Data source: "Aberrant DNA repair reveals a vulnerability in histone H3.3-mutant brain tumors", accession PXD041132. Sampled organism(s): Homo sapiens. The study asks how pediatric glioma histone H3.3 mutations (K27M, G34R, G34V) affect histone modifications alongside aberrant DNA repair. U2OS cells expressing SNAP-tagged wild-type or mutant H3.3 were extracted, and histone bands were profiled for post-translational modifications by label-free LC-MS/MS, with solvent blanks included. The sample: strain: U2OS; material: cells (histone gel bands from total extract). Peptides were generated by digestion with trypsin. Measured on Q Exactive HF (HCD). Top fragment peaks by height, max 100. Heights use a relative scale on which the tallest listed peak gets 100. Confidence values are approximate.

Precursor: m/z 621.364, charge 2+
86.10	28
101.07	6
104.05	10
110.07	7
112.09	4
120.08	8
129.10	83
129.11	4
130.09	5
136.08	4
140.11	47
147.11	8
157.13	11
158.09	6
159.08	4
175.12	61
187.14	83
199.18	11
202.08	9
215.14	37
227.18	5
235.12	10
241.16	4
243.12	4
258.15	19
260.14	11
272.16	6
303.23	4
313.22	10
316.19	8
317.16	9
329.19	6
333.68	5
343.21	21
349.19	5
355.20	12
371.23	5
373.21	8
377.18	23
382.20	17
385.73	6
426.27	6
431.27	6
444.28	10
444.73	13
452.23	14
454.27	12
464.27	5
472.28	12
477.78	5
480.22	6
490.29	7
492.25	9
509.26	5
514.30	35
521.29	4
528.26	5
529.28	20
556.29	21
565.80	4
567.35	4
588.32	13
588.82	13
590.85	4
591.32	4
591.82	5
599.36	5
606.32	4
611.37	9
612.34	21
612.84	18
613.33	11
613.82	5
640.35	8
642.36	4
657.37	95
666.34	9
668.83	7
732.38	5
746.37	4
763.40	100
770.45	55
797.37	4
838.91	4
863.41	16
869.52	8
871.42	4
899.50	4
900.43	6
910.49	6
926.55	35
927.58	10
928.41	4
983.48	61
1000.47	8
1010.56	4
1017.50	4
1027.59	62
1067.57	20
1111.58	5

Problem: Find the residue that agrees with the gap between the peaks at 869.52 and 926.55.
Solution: Difference 57.03, in line with glycine (G) (residue mass 57.02).

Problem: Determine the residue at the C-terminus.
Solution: That is lysine (K).

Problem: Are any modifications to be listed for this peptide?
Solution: None to report.

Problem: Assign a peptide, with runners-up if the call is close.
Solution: TLTGVLPERQK [99%]

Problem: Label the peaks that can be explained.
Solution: {"y5": 657.37, "a2": 187.14, "y1-H2O": 129.10, "y9": 1027.59, "y6": 770.45, "b2": 215.14, "y9^2": 514.30, "y8": 926.55, "imm. L/I": 86.10, "y2-NH3": 258.15, "b4-H2O": 355.20, "b5-H2O": 454.27, "b5": 472.28, "b4": 373.21, "y7": 869.52, "y5-NH3": 640.35, "y1": 147.11, "b3": 316.19, "y5^2": 329.19, "y6^2": 385.73, "y3": 431.27, "imm. Q": 101.07, "y1-NH3": 130.09, "LTGV internal": 371.23, "imm. R-NH3": 112.09, "y9-NH3": 1010.56, "b6-H2O": 567.35, "imm. R": 129.11}
Probably co-isolated: MKGYPHWPAR (2+, m/z 621.81): y1 175.12, b2 260.14, b3 317.16, y3 343.21, b4 480.22, y4 529.28, y5 666.34, y6 763.40, y8 983.48, y9 1111.58